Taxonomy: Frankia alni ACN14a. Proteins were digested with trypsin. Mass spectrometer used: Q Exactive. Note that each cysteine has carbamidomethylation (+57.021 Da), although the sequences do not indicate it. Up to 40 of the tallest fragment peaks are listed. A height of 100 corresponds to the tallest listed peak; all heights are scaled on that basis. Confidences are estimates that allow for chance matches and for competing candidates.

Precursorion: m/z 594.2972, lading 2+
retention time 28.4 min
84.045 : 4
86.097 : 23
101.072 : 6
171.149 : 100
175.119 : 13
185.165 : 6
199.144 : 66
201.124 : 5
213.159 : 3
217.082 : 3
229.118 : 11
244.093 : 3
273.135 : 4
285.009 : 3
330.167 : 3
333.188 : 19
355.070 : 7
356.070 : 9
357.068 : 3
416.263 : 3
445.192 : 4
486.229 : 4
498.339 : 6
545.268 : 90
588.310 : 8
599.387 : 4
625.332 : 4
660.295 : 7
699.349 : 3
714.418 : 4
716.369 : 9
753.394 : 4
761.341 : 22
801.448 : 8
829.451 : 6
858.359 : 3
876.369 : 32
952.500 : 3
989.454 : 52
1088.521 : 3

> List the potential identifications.
VVLDTDPDSAR
Reliability: 0.99
Also possible: none in contention

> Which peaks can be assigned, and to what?
- immonium L/I, 86.097
- a2, 171.149
- y1, 175.119
- VL-CO internal, 185.165
- b2, 199.144
- LD-CO internal, 201.124
- VL internal, 213.159
- DT internal, 217.082
- LD internal, 229.118
- y5(2+), 273.135
- LDT internal, 330.167
- y3, 333.188
- LDTD internal, 445.192
- y9-H2O(2+), 486.229
- y5, 545.268
- y6, 660.295
- y7, 761.341
- y8-H2O, 858.359
- y8, 876.369
- y9, 989.454
- y10, 1088.521

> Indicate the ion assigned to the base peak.
The peak at m/z 171.149 comes from a2, that is, the first 2 residues (VV), charge 1+, minus CO.

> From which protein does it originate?
Luciferase-like domain-containing protein (FRAAL6623, Q0RBE0), residues 186 to 196.